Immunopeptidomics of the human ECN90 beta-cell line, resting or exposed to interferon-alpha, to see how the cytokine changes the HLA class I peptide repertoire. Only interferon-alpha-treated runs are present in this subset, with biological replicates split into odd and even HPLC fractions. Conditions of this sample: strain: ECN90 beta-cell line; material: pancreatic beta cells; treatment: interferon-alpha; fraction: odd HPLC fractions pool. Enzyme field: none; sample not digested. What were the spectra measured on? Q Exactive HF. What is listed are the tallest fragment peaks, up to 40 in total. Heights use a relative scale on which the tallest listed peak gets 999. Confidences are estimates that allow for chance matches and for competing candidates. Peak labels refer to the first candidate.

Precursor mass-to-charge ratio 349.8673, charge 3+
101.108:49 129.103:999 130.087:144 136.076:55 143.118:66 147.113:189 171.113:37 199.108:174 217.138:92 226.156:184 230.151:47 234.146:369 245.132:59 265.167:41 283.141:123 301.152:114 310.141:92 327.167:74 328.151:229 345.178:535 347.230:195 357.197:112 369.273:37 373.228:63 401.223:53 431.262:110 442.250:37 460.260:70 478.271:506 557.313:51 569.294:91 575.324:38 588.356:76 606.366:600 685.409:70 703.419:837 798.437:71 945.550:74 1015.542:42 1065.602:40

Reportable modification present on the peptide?
No, none to report.

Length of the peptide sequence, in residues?
9 residues.

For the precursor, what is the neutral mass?
1046.580 Da, where the mass equals 3 times (m/z − 1.00728).

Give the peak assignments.
m/z 129.103: y1-H2O
m/z 703.419: y6
m/z 606.366: y5
m/z 345.178: b3
m/z 478.271: y4
m/z 234.146: y2
m/z 328.151: b3-NH3
m/z 347.230: y3
m/z 147.113: y1
m/z 226.156: int PK
m/z 130.087: y1-NH3
m/z 357.197: int PKM
m/z 217.138: int ML-CO
m/z 588.356: y5-H2O
m/z 327.167: b3-H2O
m/z 685.409: y6-H2O
m/z 460.260: y4-H2O
m/z 373.228: int KML
m/z 245.132: int ML
m/z 557.313: int PKMLS
m/z 101.108: a1
m/z 230.151: b2

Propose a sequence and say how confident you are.
KTDPKMLSK
Confidence in the match: 99%

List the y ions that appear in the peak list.
y1, y2, y3, y4, y5 and y6.